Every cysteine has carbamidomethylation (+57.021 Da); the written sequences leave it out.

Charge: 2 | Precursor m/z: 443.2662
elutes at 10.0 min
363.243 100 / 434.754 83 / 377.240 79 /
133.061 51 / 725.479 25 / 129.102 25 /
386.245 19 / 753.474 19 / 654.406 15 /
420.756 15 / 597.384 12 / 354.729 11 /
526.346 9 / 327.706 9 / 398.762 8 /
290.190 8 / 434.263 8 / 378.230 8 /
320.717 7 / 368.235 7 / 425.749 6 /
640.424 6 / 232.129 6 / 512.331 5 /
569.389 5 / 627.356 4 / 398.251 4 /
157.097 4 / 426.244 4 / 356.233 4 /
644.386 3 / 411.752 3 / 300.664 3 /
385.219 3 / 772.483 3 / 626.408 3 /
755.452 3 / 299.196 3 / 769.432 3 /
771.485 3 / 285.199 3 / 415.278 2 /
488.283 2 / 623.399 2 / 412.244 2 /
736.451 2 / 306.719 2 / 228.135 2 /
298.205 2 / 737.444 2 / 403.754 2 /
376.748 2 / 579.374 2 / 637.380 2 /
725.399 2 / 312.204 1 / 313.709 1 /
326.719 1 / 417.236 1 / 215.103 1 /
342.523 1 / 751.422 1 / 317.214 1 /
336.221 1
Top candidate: (ac)-AKRKAGVN 0.99
Modified residues: acetylation on the N-terminus | Elemental formula: C37H68N14O11 | Calculated mass: 884.5192 Da | Bond coverage: 7 of 7 | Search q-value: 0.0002 | Taxon: Trichoplusia ni | Residues whose order the peaks leave open: none
Assigned peaks:
parent-NH3²⁺: 434.754
b7²⁺: 377.240
y1: 133.061
a7: 725.479
int GV-CO: 129.102
b7: 753.474
b6: 654.406
b5: 597.384
b4: 526.346
b6²⁺: 327.706
b5-H2O²⁺: 290.190
parent-H2O²⁺: 434.263
y7-NH3²⁺: 378.230
b7-H2O²⁺: 368.235
y2: 232.129
a5: 569.389
y6-NH3: 627.356
b3: 398.251
int GV: 157.097
y6: 644.386
y7: 772.483
a6: 626.408
y7-NH3: 755.452
b5²⁺: 299.196
y5: 488.283
b7-NH3: 736.451
int AGV: 228.135
b5-H2O: 579.374
b6-NH3: 637.380
y2-NH3: 215.103

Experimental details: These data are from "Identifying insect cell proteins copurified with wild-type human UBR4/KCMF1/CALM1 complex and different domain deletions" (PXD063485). Taxonomy: Trichoplusia ni. Proteolysis: Asp-N. For these measurements the instrument was Orbitrap Exploris 480 and fragmentation was done by HCD.